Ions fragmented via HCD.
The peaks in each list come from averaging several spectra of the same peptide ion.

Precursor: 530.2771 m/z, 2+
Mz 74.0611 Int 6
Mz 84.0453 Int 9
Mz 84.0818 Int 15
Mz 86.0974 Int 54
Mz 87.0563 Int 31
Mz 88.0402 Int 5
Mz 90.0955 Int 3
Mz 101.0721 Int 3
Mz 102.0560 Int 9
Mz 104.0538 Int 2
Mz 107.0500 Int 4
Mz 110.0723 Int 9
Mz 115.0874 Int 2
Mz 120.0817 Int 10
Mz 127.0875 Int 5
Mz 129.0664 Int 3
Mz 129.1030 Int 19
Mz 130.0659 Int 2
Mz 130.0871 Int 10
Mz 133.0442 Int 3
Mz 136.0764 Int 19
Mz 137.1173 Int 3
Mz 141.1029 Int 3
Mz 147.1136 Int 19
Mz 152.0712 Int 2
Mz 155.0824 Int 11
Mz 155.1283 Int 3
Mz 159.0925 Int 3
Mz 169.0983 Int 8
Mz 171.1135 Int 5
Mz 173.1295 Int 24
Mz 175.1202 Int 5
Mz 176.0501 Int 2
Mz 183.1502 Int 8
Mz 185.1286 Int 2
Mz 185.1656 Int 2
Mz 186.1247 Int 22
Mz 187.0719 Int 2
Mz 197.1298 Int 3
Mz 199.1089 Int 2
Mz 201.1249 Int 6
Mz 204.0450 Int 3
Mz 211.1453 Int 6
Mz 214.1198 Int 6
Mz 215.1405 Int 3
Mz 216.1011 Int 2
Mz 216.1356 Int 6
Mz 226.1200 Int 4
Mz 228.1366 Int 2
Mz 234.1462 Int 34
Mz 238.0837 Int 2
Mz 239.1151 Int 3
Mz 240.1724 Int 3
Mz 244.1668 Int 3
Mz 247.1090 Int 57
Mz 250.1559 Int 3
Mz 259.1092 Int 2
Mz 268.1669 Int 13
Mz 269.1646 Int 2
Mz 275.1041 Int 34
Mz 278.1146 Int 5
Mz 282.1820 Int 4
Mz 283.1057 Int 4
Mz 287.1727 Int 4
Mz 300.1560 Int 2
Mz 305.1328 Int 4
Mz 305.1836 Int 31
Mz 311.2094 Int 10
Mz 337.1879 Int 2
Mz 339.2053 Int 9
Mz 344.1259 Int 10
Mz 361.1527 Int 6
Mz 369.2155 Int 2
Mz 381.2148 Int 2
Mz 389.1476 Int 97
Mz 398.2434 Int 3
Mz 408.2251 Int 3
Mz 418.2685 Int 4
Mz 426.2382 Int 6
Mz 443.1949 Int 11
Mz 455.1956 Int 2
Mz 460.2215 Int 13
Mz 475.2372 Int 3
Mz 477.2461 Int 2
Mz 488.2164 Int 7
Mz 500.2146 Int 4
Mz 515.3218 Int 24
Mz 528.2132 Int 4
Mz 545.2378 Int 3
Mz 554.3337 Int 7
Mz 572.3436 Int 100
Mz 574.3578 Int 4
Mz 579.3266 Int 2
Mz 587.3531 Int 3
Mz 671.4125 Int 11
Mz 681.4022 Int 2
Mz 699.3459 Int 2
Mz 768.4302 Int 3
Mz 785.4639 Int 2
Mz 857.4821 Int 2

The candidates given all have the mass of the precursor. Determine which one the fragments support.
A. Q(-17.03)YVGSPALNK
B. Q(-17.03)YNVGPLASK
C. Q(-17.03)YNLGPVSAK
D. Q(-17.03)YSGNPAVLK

Q(-17.03)YNVGPLASK (B).

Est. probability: 99%
Fragment ions: 84.0453 a1; 84.0818 imm(K-NH3); 86.0974 imm(L/I); 87.0563 imm(N); 127.0875 internal-GP-CO; 129.1030 y1-H2O; 130.0871 y1-NH3; 136.0764 imm(Y); 147.1136 y1; 155.0824 internal-GP; 183.1502 internal-PL-CO; 185.1286 internal-LA; 186.1247 internal-NV-CO; 211.1453 internal-PL; 214.1198 internal-NV; 216.1356 y2-H2O; 234.1462 y2; 247.1090 a2; 268.1669 internal-GPL; 275.1041 b2; 278.1146 internal-YN; 282.1820 internal-PLA; 287.1727 y3-H2O; 305.1836 y3; 339.2053 internal-GPLA; 361.1527 a3; 369.2155 internal-PLAS; 389.1476 b3; 418.2685 y4; 460.2215 a4; 488.2164 b4; 515.3218 y5; 528.2132 b5-NH3; 545.2378 b5; 554.3337 y6-H2O; 572.3436 y6; 671.4125 y7; 768.4302 y8-NH3